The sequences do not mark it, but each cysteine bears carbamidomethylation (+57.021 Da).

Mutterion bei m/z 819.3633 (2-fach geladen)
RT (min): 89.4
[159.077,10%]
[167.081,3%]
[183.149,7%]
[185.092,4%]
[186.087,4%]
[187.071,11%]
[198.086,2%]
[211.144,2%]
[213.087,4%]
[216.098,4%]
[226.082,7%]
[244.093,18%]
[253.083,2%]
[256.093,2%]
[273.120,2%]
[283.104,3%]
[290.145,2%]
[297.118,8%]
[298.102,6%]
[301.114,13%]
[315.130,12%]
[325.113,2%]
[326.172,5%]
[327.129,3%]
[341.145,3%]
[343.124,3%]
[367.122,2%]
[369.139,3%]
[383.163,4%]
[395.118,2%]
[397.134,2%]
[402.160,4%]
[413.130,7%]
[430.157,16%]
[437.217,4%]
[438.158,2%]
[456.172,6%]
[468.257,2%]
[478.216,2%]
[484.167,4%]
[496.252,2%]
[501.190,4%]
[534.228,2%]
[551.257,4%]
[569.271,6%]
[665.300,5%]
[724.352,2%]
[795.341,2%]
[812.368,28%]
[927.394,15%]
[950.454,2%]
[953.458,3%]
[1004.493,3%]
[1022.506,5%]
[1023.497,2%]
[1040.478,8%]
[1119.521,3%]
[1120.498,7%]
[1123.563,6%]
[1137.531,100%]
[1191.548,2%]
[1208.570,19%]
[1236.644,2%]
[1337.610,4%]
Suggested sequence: DANEAPLDFNNFRD (firm)
Calculated monoisotopic mass: 1636.7118 Da
Precursor mass error: +0.2 ppm
Intensity explained: 81%
Bond coverage: 11 of 13
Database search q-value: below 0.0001
Protein match: Nucleotide-binding protein Rmet_2899 (Rmet_2899, Q1LJA4)
Residues: 148-161
Order not shown by the fragments: D1-A2, R13-D14
Peak annotations: 159.077 -> a2+, 183.149 -> int. PL-CO, 186.087 -> int. AN, 187.071 -> b2+, 211.144 -> int. PL, 216.098 -> int. NE-CO, 226.082 -> int. NE-H2O, 244.093 -> int. NE, 273.120 -> a3+, 283.104 -> b3-H2O+, 290.145 -> y2+, 297.118 -> int. ANE-H2O, 301.114 -> b3+, 315.130 -> int. ANE, 326.172 -> int. PLD, 402.160 -> a4+, 413.130 -> b4-NH3+, 430.157 -> b4+, 437.217 -> y3+, 484.167 -> b5-NH3+, 501.190 -> b5+, 534.228 -> y4-NH3+, 551.257 -> y4+, 569.271 -> y9++, 665.300 -> y5+, 795.341 -> y6-NH3+, 812.368 -> y6+, 927.394 -> y7+, 1040.478 -> y8+, 1119.521 -> y9-H2O+, 1120.498 -> y9-NH3+, 1137.531 -> y9+, 1191.548 -> y10-NH3+, 1208.570 -> y10+, 1337.610 -> y11+

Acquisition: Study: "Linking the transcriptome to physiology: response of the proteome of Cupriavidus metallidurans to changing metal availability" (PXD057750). Taxonomy: Cupriavidus metallidurans CH34. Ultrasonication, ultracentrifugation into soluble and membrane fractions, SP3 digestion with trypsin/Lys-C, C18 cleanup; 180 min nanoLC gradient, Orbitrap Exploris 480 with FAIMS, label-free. Conditions of this sample: medium: Tris-buffered mineral salt medium with sodium gluconate. The proteins had been digested by trypsin. Fragmentation was carried out by HCD, with Orbitrap Exploris 480 as the instrument.